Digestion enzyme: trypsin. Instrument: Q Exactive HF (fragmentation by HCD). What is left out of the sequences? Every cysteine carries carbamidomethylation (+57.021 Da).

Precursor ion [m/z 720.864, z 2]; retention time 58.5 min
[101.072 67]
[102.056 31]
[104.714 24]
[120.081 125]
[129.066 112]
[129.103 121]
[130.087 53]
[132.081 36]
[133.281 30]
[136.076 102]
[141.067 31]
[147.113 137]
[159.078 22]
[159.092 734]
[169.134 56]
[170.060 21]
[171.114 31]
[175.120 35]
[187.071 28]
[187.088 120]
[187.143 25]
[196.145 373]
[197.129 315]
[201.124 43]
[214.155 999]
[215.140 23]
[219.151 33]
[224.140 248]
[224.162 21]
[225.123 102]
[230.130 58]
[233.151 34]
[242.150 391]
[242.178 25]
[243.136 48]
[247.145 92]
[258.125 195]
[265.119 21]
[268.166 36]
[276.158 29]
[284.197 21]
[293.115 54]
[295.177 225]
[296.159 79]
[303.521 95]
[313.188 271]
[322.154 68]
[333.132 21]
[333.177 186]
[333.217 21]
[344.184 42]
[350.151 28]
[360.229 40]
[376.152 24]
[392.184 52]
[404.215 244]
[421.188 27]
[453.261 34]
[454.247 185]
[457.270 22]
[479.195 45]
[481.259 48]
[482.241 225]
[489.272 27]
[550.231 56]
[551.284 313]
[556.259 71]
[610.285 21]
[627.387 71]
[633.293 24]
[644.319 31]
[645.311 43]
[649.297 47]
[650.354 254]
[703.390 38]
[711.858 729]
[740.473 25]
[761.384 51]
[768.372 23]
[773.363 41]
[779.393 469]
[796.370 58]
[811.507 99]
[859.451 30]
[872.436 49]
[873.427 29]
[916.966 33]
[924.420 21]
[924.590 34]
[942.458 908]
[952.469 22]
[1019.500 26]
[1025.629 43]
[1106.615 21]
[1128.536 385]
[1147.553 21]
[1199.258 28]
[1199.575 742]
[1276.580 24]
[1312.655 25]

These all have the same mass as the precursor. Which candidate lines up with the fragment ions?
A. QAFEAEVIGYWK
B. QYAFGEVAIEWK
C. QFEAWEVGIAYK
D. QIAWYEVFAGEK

Select D (QIAWYEVFAGEK). Matched b and y fragment ions: 2 for A, 2 for B, 2 for C and 13 for D.

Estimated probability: 99%
Fragment ions: y1 (147.113); y2 (276.158); y3 (333.177); y4 (404.215); y5 (551.284); y6 (650.354); y7 (779.393); y8 (942.458); y9 (1128.536); y10 (1199.575); y11 (1312.655); b2 (242.150); b3 (313.188); y1-18 (129.103); y1-17 (130.087); y7-18 (761.384); y9-17^2+ (556.259); b2-18 (224.140); b2-17 (225.123); b3-18 (295.177); b3-17 (296.159); b4-18 (481.259); b4-17 (482.241); b5-18 (644.319); b5-17 (645.311); b6-18 (773.363); b7-18 (872.436); b8-18 (1019.500); b10-18 (1147.553); a1 (101.072); a2 (214.155); prec-18^2+ (711.858); int AG (129.066); int GE-28 (159.078); int GE (187.071); int VF-28 (219.151); int AW-28 (230.130); int VF (247.145); int AW (258.125); int YE-28 (265.119); int YE (293.115); int WY-28 (322.154); int WY (350.151); int YEV (392.184); int AWY (421.188); int WYE (479.195); int AWYE (550.231); imm(E) (102.056); imm(F) (120.081); imm(Y) (136.076); imm(W) (159.092)